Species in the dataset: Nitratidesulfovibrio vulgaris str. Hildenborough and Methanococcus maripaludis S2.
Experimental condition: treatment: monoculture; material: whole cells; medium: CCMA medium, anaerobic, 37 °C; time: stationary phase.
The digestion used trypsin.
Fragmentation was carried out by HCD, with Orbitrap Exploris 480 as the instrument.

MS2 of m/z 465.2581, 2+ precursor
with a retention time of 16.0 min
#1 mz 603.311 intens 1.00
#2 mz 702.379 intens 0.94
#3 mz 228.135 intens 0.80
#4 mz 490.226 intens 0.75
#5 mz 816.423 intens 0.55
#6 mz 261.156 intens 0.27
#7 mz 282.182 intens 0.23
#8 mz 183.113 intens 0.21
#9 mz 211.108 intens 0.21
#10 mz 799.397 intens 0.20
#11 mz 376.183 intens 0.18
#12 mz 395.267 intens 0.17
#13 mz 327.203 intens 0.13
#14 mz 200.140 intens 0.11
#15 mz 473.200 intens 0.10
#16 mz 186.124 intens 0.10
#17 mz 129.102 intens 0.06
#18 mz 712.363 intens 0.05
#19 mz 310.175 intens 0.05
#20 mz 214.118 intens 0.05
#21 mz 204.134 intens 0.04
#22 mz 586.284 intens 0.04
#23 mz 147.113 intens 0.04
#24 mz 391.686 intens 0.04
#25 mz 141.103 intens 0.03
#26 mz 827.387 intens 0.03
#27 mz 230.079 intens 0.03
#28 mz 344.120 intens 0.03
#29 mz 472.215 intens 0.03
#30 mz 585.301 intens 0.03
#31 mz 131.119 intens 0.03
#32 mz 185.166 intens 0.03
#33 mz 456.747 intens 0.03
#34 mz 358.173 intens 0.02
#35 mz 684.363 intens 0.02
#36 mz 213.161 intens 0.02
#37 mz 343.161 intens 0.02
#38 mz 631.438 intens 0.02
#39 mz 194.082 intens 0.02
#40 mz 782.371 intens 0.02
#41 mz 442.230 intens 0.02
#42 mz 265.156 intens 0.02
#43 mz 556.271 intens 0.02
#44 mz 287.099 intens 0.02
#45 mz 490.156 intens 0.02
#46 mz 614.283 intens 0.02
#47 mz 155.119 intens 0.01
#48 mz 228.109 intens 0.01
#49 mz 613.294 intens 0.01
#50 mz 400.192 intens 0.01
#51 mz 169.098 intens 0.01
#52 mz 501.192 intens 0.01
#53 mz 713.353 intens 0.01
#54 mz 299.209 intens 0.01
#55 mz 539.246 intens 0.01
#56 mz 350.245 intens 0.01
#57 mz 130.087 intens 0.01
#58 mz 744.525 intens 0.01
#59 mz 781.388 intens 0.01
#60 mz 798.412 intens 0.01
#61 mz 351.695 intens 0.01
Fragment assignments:
y1	147.11
y2	204.13
y3	261.16
y4	376.18
y5	490.23
y6	603.31
y7	702.38
y7^2+	351.70
y8	816.42
b2	228.14
b3	327.20
y1-18	129.10
y1-17	130.09
y2-18	186.12
y4-18	358.17
y5-18	472.22
y5-17	473.20
y6-18	585.30
y6-17	586.28
y7-18	684.36
y8-18	798.41
y8-17	799.40
b2-17	211.11
b3-17	310.18
a2	200.14
a3	299.21
precursor-17^2+	456.75
int(VL-28)	185.17
int(VL)	213.16
int(NV)	214.12
int(ND)	230.08
int(NDG)	287.10
int(LND)	343.16
int(NDGG)	344.12
int(VLND)	442.23
Peptide candidates:
- LNVLNDGGK | very strong
Modifications: none
Theoretical neutral mass: 928.4978 Da
Error: +4.1 ppm
Matched intensity: 85%
Taxon: Methanococcus maripaludis
Neutral mass: 928.502 Da